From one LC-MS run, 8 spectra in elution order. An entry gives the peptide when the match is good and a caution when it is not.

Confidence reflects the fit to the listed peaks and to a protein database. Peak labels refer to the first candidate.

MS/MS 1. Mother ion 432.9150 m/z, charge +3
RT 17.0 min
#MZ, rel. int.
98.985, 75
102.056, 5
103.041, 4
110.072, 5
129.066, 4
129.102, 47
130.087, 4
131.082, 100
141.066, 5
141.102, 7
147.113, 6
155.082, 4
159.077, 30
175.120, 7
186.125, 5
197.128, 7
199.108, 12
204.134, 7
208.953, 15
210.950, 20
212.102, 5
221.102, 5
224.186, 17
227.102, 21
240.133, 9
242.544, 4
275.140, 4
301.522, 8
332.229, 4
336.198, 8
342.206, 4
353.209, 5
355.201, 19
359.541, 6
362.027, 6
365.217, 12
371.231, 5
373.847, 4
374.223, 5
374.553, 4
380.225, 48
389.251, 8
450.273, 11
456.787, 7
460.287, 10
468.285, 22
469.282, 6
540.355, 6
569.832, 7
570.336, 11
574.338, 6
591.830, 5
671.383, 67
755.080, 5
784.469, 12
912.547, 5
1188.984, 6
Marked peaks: 147.113 = y1 +K, 332.229 = y2 +K[+57.0215], 389.251 = y3 +G, 460.287 = y4 +A, 574.338 = y5 +N, 671.383 = y6 +P, 336.198 = y6^2, 784.469 = y7 +I, 456.787 = y8^2 +K, 569.832 = y10^2 +PE, 380.225 = y10^3, 159.077 = b2 +SA, 129.102 = y1-H2O, 130.087 = y1-NH3, 141.066 = b2-H2O, 131.082 = a2, 355.201 = int PEK, 371.231 = int EKI, 468.285 = int PEKI, 102.056 = imm(E)
Proposed sequence: SAPEKIPNAGK[+57.0215]K, 75% / other, 25%

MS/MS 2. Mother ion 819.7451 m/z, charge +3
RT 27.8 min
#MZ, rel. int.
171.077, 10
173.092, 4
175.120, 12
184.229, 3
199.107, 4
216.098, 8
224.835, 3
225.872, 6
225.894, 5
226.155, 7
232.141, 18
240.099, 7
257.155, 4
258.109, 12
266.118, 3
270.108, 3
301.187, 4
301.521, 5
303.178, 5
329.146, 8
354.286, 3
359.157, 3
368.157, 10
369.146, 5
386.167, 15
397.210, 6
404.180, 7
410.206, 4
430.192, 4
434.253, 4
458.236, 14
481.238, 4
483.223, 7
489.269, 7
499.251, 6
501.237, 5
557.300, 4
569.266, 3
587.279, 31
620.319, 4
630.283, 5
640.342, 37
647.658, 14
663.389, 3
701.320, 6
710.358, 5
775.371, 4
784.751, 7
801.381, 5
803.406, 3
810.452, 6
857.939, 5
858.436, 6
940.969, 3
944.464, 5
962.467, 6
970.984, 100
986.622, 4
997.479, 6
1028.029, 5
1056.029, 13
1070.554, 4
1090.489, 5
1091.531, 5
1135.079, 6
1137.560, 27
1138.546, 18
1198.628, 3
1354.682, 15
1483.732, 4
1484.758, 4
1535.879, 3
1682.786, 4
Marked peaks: 175.120 = y1 +R, 232.141 = y2 +G, 458.236 = y4 +PE, 587.279 = y5 +E, 801.381 = y7 +VD, 499.251 = y9^2 +PV, 857.939 = y15^2, 970.984 = y17^2 +PE, 1056.029 = y19^2 +GI, 1135.079 = y21^2 +SA, 404.180 = b5, 569.266 = y5-H2O, 962.467 = y17-NH3^2, 171.077 = b2-H2O, 258.109 = b3-H2O, 329.146 = b4-H2O, 386.167 = b5-H2O, 216.098 = int SAG, 397.210 = int GIPE, 483.223 = int PEQQ, 710.358 = int PEQQAR, 858.436 = y15^2+i
Proposed sequence: STSAGIPEQQARPHPVVDEPEGR, 99%

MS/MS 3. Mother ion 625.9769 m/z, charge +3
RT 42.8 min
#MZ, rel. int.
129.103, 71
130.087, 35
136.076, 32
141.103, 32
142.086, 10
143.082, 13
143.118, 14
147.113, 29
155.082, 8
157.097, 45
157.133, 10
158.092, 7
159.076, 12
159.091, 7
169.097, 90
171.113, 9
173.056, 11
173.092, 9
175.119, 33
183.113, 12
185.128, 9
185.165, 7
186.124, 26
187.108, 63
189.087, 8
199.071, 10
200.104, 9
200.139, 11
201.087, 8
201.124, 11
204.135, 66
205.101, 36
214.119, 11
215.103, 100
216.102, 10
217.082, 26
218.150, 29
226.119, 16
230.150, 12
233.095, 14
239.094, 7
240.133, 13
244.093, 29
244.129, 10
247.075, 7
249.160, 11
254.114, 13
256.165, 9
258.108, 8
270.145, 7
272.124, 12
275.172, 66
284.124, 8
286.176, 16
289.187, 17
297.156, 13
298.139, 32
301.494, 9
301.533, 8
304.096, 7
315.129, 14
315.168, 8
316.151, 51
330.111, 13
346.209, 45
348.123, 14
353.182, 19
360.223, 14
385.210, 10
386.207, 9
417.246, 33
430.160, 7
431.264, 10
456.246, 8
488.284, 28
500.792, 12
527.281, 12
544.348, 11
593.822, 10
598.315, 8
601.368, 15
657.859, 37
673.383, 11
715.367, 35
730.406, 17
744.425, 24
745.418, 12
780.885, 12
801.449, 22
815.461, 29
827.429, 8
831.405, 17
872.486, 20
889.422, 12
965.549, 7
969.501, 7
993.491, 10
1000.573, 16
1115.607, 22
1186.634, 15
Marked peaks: 147.113 = y1 +K, 218.150 = y2 +A, 289.187 = y3 +A, 360.223 = y4 +A, 431.264 = y5 +A, 544.348 = y6 +L, 673.383 = y7 +E, 744.425 = y8 +A, 815.461 = y9 +A, 1000.573 = y10 +K[+57.0215], 500.792 = y10^2, 1115.607 = y11 +D, 1186.634 = y12 +A, 593.822 = y12^2, 657.859 = y14^2 +GA, 715.367 = y15^2 +D, 780.885 = y16^2 +M, 831.405 = y17^2 +T, 215.103 = b2 +VD, 316.151 = b3 +T, 129.103 = y1-H2O, 130.087 = y1-NH3, 200.139 = y2-H2O, 201.124 = y2-NH3, 298.139 = b3-H2O, 187.108 = a2, 200.104 = int GAA, 214.119 = int AAA, 244.093 = int DGA, 254.114 = int AAE-H2O, 256.165 = int LAA, 258.108 = int AAD, 272.124 = int AAE, 304.096 = int MDG, 315.129 = int DGAA, 330.111 = int DTM-H2O, 348.123 = int DTM, 385.210 = int AAEL
Proposed sequence: VDTMDGAADK[+57.0215]AAELAAAAK, 35% / VDTMDGAADKAAE[+57.0215]LAAAAK, 10% / other, 55%
The doubt is over which residue is modified.

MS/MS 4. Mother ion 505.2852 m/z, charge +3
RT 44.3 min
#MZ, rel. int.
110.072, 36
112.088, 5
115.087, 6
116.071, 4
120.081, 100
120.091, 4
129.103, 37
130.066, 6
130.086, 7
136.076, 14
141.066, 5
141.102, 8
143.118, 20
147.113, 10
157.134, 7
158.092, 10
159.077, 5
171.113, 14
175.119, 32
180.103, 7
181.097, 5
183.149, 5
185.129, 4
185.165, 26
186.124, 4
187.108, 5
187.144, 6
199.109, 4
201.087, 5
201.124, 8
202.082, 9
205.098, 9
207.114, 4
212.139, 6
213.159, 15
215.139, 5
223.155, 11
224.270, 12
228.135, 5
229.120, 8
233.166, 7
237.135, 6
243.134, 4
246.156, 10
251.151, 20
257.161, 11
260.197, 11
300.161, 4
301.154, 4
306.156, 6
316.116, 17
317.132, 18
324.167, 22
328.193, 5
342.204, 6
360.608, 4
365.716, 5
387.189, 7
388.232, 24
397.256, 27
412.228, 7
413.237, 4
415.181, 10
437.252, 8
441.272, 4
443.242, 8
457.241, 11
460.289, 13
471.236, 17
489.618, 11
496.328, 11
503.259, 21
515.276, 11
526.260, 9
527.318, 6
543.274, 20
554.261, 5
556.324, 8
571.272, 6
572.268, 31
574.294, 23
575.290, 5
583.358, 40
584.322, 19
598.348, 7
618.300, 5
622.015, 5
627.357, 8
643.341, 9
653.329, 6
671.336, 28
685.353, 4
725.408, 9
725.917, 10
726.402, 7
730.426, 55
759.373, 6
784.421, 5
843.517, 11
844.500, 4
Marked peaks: 147.113 = y1 +K, 260.197 = y2 +L, 397.256 = y3 +H, 496.328 = y4 +V, 583.358 = y5 +S, 730.426 = y6 +F, 365.716 = y6^2, 843.517 = y7 +L, 257.161 = b2 +[+57.0215]-AK, 457.241 = b4 +AE, 572.268 = b5 +D, 671.336 = b6 +V, 784.421 = b7 +L, 129.103 = y1-H2O, 130.086 = y1-NH3, 120.081 = b2-H2O^2, 554.261 = b5-H2O, 653.329 = b6-H2O, 643.341 = a6, 306.156 = int SVH-H2O, 316.116 = int AED, 324.167 = int SVH, 415.181 = int AEDV, 437.252 = int SVHL, 471.236 = int FSVH, 110.072 = imm(H)
Proposed sequence: [+57.0215]-AKAEDVLFSVHLK, 50% / AK[+57.0215]AEDVLFSVHLK, 25% / other, 25%
The doubt is over which residue is modified.

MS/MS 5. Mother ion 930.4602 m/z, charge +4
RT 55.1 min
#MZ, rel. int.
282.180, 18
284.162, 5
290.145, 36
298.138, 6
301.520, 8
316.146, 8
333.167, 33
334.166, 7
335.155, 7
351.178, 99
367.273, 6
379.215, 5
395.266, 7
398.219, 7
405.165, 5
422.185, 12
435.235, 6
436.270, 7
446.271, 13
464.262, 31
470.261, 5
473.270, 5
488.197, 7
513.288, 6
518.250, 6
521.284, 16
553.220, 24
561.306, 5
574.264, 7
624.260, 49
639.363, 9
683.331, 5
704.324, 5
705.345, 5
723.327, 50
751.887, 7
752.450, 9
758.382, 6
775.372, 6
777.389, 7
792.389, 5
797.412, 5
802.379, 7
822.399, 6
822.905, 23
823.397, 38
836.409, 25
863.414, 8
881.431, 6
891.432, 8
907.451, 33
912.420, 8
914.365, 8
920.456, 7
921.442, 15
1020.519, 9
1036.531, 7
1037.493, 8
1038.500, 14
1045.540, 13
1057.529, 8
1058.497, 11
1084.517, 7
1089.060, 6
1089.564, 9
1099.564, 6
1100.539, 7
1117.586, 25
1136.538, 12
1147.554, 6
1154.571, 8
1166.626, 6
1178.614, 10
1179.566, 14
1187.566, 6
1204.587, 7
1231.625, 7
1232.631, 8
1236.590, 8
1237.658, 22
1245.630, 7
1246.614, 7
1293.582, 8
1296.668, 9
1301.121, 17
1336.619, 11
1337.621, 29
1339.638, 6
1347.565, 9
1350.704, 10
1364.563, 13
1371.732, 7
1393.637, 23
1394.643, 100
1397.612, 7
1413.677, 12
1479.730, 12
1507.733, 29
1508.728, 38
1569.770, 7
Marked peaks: 335.155 = y2 +C[+57.0215]R, 422.185 = y3 +S, 553.220 = y4 +M, 624.260 = y5 +A, 723.327 = y6 +V, 836.409 = y7 +I, 907.451 = y8 +A, 1020.519 = y9 +I, 1117.586 = y10 +P, 1246.614 = y11 +E, 398.219 = b3 +FLH, 639.363 = b6 +AGL, 752.450 = b7 +L, 1166.626 = b12, 1237.658 = b13 +A, 1179.566 = b23^2, 1236.590 = b24^2 +N, 1301.121 = b25^2 +E, 1099.564 = b32^3, 1100.539 = y10-NH3, 920.456 = b18-NH3^2, 282.180 = int PIA, 395.266 = int PIAI
Proposed sequence: FLHAGLLGSQAAAPQEQHTAVDDNEPIAIVAMSC[+57.0215]R selected as M+1, 90%

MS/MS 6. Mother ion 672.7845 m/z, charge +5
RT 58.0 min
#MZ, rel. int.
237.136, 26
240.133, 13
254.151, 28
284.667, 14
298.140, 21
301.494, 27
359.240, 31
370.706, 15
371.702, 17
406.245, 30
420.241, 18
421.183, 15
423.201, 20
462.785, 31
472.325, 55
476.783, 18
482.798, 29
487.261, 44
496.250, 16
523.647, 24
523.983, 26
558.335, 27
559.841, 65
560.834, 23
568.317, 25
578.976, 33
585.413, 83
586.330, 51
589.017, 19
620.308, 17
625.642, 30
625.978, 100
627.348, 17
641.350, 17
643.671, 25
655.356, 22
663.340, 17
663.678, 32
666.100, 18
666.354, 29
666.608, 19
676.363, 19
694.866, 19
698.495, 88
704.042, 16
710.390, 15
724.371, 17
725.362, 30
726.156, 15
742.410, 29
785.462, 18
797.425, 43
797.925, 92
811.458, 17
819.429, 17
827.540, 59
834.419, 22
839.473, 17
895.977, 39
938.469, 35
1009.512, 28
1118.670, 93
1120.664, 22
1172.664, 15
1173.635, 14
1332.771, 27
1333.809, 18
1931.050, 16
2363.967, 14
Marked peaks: 359.240 = y3 +ALR, 472.325 = y4 +L, 585.413 = y5 +L, 698.495 = y6 +L, 827.540 = y7 +E, 482.798 = y8^2 +H, 1118.670 = y10 +PG, 559.841 = y10^2, 523.647 = y14^3, 589.017 = y16^3 +PV, 487.261 = b4, 586.330 = b5 +V, 370.706 = b7^2 +PG, 839.473 = b8 +V, 420.241 = b8^2, 476.783 = b9^2 +L, 655.356 = b12^2 +YGH, 797.925 = b15^2 +GID, 895.977 = b17^2 +PV, 676.363 = b19^3 +HV, 568.317 = b5-H2O, 284.667 = b5-H2O^2, 666.354 = b6-NH3, 558.335 = a5, 237.136 = int VH, 254.151 = int VPG, 421.183 = int PGHE, 423.201 = int HGID, 523.983 = y14^3+i
Proposed sequence: RDSKVPGVLYGHGIDPVHVTLPGHELLLALR selected as M+1, 99%

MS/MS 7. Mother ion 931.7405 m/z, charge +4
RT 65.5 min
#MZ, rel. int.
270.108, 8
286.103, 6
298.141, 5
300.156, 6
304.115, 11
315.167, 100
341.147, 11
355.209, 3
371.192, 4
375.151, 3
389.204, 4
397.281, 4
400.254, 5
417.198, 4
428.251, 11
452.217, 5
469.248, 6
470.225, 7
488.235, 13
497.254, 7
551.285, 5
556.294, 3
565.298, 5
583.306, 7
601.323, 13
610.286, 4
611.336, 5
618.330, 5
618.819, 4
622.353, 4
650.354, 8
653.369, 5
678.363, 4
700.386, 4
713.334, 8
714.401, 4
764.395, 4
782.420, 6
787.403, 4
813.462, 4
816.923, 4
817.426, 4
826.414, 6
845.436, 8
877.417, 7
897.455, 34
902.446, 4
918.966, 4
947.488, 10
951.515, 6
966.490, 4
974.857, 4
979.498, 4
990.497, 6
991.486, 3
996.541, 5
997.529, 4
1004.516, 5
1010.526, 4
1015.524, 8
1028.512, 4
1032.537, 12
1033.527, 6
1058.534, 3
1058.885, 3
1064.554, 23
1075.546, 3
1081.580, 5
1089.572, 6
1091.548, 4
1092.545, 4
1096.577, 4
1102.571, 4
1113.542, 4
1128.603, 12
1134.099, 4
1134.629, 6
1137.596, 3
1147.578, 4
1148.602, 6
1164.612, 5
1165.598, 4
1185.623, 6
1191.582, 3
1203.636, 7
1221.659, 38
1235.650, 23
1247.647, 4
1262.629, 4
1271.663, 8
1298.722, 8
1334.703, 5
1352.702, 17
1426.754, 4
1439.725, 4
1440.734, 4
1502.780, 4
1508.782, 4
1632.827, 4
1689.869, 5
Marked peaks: 497.254 = y4, 713.334 = y6 +SE, 826.414 = y7 +L, 897.455 = y8 +A, 1010.526 = y9 +I, 1081.580 = y10 +A, 1439.725 = y13 +VAM[+57.0215], 315.167 = b3 +SQV, 428.251 = b4 +L, 1064.554 = y10-NH3, 991.486 = y19-NH3^2, 298.141 = b3-NH3, 565.298 = b6-NH3, 1134.099 = b23-H2O^2, 1440.734 = b29-H2O^2, 400.254 = a4, 270.108 = int PGD, 341.147 = int PGDA, 397.281 = int LIGI, 551.285 = int PGDAPL
Proposed sequence: SQVLPGDAPLVHDLIGIGFGPSNVAM[+57.0215]AIALSEHNAR, 15% / SQVLPGDAPLVH[+57.0215]DLIGIGFGPSNVAMAIALSEHNAR, 15% / SQVLPGD[+57.0215]APLVHDLIGIGFGPSNVAMAIALSEHNAR, 5% / other, 65%
The doubt is over which residue is modified.

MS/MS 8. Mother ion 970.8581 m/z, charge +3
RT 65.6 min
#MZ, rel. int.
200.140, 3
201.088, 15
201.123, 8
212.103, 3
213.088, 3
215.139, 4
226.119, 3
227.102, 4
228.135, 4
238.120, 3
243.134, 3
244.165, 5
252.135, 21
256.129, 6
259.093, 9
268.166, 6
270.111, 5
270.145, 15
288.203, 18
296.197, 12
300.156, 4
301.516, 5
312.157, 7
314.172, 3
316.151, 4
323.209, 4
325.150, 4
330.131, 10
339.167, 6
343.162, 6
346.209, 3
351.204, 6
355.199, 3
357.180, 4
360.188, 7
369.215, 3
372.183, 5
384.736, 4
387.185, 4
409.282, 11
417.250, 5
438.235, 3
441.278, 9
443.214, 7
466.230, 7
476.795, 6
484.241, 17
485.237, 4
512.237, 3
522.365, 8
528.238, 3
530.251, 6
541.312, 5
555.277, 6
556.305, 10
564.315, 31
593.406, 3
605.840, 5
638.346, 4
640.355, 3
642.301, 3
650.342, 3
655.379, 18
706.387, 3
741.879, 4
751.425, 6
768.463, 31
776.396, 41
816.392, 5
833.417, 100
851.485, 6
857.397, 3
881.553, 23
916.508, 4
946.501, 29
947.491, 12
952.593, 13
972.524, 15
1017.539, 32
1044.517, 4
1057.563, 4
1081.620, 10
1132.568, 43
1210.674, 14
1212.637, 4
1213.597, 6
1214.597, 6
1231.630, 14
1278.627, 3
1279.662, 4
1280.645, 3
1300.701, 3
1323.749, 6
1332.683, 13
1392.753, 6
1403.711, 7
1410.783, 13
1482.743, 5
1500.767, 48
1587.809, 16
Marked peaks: 288.203 = y2 +IR, 417.250 = y3 +E, 564.315 = y4 +F, 776.396 = y6 +PD, 833.417 = y7 +G, 946.501 = y8 +L, 1017.539 = y9 +A, 1132.568 = y10 +D, 1231.630 = y11 +V, 1332.683 = y12 +T, 1403.711 = y13 +A, 1500.767 = y14 +P, 1587.809 = y15 +S, 360.188 = b3 +[+57.0215]-SSK, 556.305 = b5 +PV, 655.379 = b6 +V, 768.463 = b7 +L, 384.736 = b7^2, 881.553 = b8 +I, 441.278 = b8^2, 952.593 = b9 +A, 476.795 = b9^2, 1081.620 = b10 +E, 541.312 = b10^2, 1210.674 = b11 +E, 605.840 = b11^2, 1323.749 = b12 +L, 1410.783 = b13 +S, 816.392 = y7-NH3, 1214.597 = y11-NH3, 1482.743 = y14-H2O, 741.879 = y14-H2O^2, 343.162 = b3-NH3, 270.145 = b5-NH3^2, 638.346 = b6-NH3, 751.425 = b7-NH3, 201.088 = int AE, 201.123 = int LS, 213.088 = int PD, 215.139 = int EL-CO, 238.120 = int SPA-H2O, 243.134 = int EL, 256.129 = int SPA, 259.093 = int EE, 268.166 = int LGP, 270.111 = int GPD, 296.197 = int PVV, 300.156 = int DAL, 314.172 = int IAE, 316.151 = int TVD, 330.131 = int AEE, 357.180 = int SPAT, 369.215 = int LSPA, 387.185 = int ATVD, 409.282 = int PVVL, 443.214 = int IAEE, 484.241 = int PATVD, 522.365 = int PVVLI, 555.277 = int PATVDA, 593.406 = int PVVLIA
Proposed sequence: [+57.0215]-SSKPVVLIAEELSPATVDALGPDFEIR, 45% / SSK[+57.0215]PVVLIAEELSPATVDALGPDFEIR, 25% / other, 30%
The doubt is over which residue is modified.

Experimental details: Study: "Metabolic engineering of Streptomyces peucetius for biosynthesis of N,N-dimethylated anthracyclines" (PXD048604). Source species: Streptomyces peucetius subsp. caesius. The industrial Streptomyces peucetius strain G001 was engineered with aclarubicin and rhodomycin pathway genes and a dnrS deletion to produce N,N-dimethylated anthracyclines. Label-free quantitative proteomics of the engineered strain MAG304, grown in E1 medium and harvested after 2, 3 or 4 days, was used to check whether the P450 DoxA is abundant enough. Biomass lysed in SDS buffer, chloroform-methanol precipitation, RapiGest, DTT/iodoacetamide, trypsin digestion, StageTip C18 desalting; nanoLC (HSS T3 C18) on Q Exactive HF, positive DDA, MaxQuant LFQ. Protease used: trypsin. Recorded with HCD fragmentation (instrument: Q Exactive HF).